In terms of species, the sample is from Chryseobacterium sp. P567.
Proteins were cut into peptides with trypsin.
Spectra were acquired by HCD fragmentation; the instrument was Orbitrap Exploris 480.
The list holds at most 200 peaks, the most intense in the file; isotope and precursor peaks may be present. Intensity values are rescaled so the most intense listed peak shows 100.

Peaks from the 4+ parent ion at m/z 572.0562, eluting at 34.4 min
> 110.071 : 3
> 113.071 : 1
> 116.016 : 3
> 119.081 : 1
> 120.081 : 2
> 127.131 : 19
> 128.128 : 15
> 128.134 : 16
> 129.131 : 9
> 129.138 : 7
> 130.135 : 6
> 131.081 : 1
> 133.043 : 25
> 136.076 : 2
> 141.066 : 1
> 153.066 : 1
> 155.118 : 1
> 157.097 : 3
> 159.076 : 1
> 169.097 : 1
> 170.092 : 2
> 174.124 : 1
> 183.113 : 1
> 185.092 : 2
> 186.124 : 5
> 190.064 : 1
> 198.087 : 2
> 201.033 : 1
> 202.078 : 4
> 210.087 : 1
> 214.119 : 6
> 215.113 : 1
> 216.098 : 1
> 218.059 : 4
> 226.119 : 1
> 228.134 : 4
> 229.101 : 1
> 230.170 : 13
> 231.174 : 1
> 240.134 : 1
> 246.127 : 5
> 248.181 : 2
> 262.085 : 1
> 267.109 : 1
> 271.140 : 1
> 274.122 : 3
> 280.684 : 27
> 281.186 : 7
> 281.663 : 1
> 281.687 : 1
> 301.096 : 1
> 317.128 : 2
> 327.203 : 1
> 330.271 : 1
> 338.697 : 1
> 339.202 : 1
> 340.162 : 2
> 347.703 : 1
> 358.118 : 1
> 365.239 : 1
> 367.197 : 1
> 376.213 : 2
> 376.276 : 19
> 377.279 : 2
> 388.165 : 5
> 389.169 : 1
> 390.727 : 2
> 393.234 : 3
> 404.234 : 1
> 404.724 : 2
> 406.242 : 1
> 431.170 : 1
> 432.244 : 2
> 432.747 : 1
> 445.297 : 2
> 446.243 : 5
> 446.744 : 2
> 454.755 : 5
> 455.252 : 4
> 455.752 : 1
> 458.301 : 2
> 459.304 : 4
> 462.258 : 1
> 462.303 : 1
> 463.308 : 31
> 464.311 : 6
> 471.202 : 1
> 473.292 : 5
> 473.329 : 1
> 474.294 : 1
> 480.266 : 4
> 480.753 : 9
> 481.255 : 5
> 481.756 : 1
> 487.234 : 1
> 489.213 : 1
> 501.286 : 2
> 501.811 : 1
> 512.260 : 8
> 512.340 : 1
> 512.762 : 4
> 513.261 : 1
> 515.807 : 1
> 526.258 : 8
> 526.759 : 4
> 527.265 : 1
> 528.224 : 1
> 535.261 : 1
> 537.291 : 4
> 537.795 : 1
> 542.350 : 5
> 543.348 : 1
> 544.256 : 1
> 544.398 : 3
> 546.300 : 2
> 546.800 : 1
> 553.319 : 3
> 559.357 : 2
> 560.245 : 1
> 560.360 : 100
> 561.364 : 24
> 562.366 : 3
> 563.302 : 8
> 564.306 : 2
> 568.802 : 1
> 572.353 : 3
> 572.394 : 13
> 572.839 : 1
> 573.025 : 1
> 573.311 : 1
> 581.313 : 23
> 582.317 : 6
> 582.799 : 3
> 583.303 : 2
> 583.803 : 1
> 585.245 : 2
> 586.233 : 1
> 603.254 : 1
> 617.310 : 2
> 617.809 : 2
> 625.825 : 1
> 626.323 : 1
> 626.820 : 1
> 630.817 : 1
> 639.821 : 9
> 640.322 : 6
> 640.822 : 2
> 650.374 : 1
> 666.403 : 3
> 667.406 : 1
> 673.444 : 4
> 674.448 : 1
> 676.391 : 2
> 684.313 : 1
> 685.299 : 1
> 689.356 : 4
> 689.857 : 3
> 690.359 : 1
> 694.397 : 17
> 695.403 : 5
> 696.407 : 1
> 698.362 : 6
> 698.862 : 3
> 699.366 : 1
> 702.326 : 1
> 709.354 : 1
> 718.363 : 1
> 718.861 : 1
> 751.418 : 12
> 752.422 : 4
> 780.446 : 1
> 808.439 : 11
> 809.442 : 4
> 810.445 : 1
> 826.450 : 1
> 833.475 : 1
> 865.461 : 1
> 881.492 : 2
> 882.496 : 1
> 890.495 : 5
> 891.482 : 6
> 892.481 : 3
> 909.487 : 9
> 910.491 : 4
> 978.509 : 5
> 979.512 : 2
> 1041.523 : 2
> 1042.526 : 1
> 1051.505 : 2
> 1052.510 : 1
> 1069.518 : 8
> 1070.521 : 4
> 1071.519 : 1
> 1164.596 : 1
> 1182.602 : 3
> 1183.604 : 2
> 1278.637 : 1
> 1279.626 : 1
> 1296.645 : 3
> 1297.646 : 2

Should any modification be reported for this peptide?
The answer is yes: a TMT 6/10/11-plex tag on the N-terminus, carbamidomethylation on C8, carbamidomethylation on C13 and a TMT 6/10/11-plex tag on K17.

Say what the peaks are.
376.276 (y1 +K[TMT6plex]) | 463.308 (y2 +S) | 560.360 (y3 +P) | 280.684 (y3^2) | 673.444 (y4 +I) | 833.475 (y5 +C[Carbamidomethyl]) | 890.495 (y6 +G) | 393.234 (b1 +[TMT6plex]-Y) | 480.266 (b2 +S) | 581.313 (b3 +T) | 694.397 (b4 +L) | 751.418 (b5 +G) | 808.439 (b6 +G) | 909.487 (b7 +T) | 1069.518 (b8 +C[Carbamidomethyl]) | 1182.602 (b9 +L) | 1296.645 (b10 +N) | 445.297 (y2-H2O) | 542.350 (y3-H2O) | 462.258 (b2-H2O) | 563.302 (b3-H2O) | 676.391 (b4-H2O) | 891.482 (b7-H2O) | 1051.505 (b8-H2O) | 1164.596 (b9-H2O) | 1278.637 (b10-H2O) | 365.239 (a1) | 553.319 (a3) | 666.403 (a4) | 780.446 (a6) | 881.492 (a7) | 1041.523 (a8) | 131.081 (internal-GT-CO) | 141.066 (internal-GT-H2O) | 157.097 (internal-VG) | 159.076 (internal-GT) | 185.092 (internal-PS) | 186.124 (internal-NV-CO) | 190.064 (internal-GC[Carbamidomethyl]-CO) | 198.087 (internal-GGT-H2O) | 214.119 (internal-NV) | 216.098 (internal-GGT) | 218.059 (internal-GC[Carbamidomethyl]) | 228.134 (internal-LN) | 246.127 (internal-C[Carbamidomethyl]L-CO) | 262.085 (internal-TC[Carbamidomethyl]) | 271.140 (internal-NVG) | 274.122 (internal-C[Carbamidomethyl]L) | 317.128 (internal-VGC[Carbamidomethyl]) | 327.203 (internal-LNV) | 388.165 (internal-C[Carbamidomethyl]LN) | 431.170 (internal-NVGC[Carbamidomethyl]) | 487.234 (internal-C[Carbamidomethyl]LNV) | 489.213 (internal-TC[Carbamidomethyl]LN) | 133.043 (imm(C(cam))) | 136.076 (imm(Y)) | 230.170 (tag ion) | 127.131 (reporter ion) | 128.128 (reporter ion) | 128.134 (reporter ion) | 129.131 (reporter ion) | 129.138 (reporter ion) | 130.135 (reporter ion) | 231.174 (tag ion+i) | 281.186 (y3^2+i) | 281.687 (y3^2+2i) | 377.279 (y1+i) | 389.169 (internal-C[Carbamidomethyl]LN+i) | 464.311 (y2+i) | 543.348 (y3-H2O+i) | 561.364 (y3+i) | 562.366 (y3+2i) | 564.306 (b3-H2O+i) | 582.317 (b3+i) | 667.406 (a4+i) | 674.448 (y4+i) | 695.403 (b4+i) | 696.407 (b4+2i) | 752.422 (b5+i) | 809.442 (b6+i) | 810.445 (b6+2i) | 882.496 (a7+i) | 892.481 (b7-H2O+i) | 910.491 (b7+i) | 1042.526 (a8+i) | 1052.510 (b8-H2O+i) | 1070.521 (b8+i) | 1071.519 (b8+2i) | 1183.604 (b9+i) | 1297.646 (b10+i)

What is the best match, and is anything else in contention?
[TMT6plex]-YSTLGGTC[Carbamidomethyl]LNVGC[Carbamidomethyl]IPSK[TMT6plex]
ID confidence: high

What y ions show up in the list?
y1, y2, y3, y4, y5 and y6.

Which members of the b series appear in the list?
b1, b2, b3, b4, b5, b6, b7, b8, b9 and b10.

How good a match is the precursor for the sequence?
Expected m/z 572.0563; deviation -0.2 ppm.

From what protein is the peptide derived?
Dihydrolipoyl dehydrogenase (lpdA, A0AAD1DVD9, Chryseobacterium indologenes), residues 35 to 51 (not unique: other genes encoding it, 1).